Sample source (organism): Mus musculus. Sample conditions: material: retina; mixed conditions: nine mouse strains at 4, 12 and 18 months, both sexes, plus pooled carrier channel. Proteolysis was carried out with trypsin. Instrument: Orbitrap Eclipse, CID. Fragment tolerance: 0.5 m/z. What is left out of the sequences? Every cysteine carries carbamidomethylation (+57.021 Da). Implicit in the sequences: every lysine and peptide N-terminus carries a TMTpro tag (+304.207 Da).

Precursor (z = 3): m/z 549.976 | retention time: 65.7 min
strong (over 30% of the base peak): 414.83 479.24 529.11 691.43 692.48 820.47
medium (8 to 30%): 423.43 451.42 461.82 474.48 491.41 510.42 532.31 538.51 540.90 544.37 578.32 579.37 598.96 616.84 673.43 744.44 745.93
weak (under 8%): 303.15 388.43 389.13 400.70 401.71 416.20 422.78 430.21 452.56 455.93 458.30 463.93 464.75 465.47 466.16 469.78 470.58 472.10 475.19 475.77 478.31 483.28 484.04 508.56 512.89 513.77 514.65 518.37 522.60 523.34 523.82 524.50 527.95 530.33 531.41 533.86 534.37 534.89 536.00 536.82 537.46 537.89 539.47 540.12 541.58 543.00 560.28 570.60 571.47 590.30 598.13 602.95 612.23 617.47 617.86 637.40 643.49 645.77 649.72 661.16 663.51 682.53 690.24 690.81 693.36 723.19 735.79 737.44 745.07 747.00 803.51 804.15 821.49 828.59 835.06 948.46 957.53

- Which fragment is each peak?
  303.15,y2
414.83,b5^2
416.20,y3
479.24,y7^2 or b6^2
491.41,b2
529.11,y4
544.37,p-18^3
578.32,b3
579.37,y9^2
616.84,b8^2
673.43,b9^2 or b4-18
691.43,b4
692.48,y5
693.36,y5+i
820.47,y6
821.49,y6+i
957.53,y7

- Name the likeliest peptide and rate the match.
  {"ADSIHQYLLQR": 0.99}

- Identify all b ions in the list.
  b2, b3, b4, b5 and b8.

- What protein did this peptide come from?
  Puromycin-sensitive aminopeptidase (Npepps, Q11011), residues 903 to 913.

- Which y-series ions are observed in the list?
  y2, y3, y4, y5, y6, y7 and y9.

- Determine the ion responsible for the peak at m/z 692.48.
  The ion y5 gives the peak at m/z 692.48; it corresponds to the last 5 residues (YLLQR), charge 1+.